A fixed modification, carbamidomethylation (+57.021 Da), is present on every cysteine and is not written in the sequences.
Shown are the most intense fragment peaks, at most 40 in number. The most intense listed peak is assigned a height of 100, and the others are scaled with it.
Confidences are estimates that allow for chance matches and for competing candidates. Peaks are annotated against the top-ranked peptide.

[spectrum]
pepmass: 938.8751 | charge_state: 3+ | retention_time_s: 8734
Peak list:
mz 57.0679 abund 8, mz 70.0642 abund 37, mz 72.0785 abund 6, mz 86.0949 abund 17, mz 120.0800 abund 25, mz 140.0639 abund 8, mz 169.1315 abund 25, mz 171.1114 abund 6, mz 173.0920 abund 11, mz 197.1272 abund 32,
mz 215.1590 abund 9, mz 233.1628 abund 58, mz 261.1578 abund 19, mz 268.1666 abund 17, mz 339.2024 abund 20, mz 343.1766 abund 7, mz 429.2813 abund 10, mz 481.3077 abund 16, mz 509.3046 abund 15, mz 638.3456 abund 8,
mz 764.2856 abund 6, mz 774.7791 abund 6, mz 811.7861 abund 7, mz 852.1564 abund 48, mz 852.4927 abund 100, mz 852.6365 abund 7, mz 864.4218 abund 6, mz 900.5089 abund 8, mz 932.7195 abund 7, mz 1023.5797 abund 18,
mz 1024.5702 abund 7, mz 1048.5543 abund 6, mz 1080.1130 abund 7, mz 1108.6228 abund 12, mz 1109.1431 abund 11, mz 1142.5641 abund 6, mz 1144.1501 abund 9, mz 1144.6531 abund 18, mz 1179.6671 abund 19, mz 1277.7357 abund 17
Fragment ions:
864.4218	y6
1048.5543	y8
638.3456	y11 2+
900.5089	y16 2+
1023.5797	y18 2+
1080.1130	y19 2+
1108.6228	y20 2+
1144.1501	y21 2+
1179.6671	y22 2+
1277.7357	y24 2+
852.1564	y24 3+
261.1578	b2
1109.1431	b22-H2O 2+
233.1628	a2
169.1315	internal PV-CO
171.1114	internal VA
197.1272	internal PV
268.1666	internal PVA
339.2024	internal PVAA
509.3046	internal PVAAGL
70.0642	imm P
72.0785	imm V
86.0949	imm L/I
120.0800	imm F
852.4927	y24 3+ 13C
1144.6531	y21 2+ 13C
Candidates:
  FIPVAAGLFVAQVLLGGLLAHFYIER	highly likely, 90%
Elemental formula: C138H212N32O31; Calculated mass: 2813.5996 Da; Mass error: +1.4 ppm; Matched intensity: 83%; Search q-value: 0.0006; Taxon: Haloferax mediterranei; Residues whose order the peaks leave open: F1-I2, P3-V4, F9-V10, A11-L15, G16-L18, L19-A20, H21-R26

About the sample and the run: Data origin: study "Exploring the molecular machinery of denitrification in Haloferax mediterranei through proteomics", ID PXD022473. The sample is from Haloferax mediterranei ATCC 33500. Proteins were proteolysed with trypsin. The fragmentation method was CID.